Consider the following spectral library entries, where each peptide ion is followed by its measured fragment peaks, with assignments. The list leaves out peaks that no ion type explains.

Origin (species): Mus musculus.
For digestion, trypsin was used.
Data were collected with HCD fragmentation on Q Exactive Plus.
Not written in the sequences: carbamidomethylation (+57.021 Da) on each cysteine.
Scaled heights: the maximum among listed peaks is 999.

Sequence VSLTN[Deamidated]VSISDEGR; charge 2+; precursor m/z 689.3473
102.055/29 <E immonium>;
158.092/37 <y1-NH3+>;
159.113/112 <a2+>;
169.097/81 <b2-H2O+>;
173.128/117 <internal-SL-CO>;
175.119/162 <y1+>;
187.107/197 <b2+>;
187.144/63 <internal-LT-CO>;
197.128/40 <internal-LT-H2O>;
201.123/132 <internal-SL>;
215.139/94 <internal-LT>;
217.082/47 <internal-TN[Deamidated]>;
232.140/135 <y2+>;
282.181/209 <b3-H2O+>;
284.161/60 <internal-SLT-H2O>;
302.171/72 <internal-SLT>;
312.155/72 <internal-LTN[Deamidated]-H2O>;
316.153/49 <internal-TN[Deamidated]V>;
330.167/94 <internal-LTN[Deamidated]>;
361.183/305 <y3+>;
383.229/39 <b4-H2O+>;
401.241/73 <b4+>;
417.199/74 <internal-SLTN[Deamidated]>;
476.211/87 <y4+>;
498.255/131 <b5-H2O+>;
516.266/114 <b5+>;
563.240/360 <y5+>;
676.327/210 <y6+>;
745.343/38 <y7-H2O+>;
763.357/999 <y7+>;
862.425/466 <y8+>;
959.437/28 <y9-H2O+>;
977.452/524 <y9+>;
1078.500/604 <y10+>;
1191.589/129 <y11+>;
1278.615/110 <y12+>
Posterior probability: 99%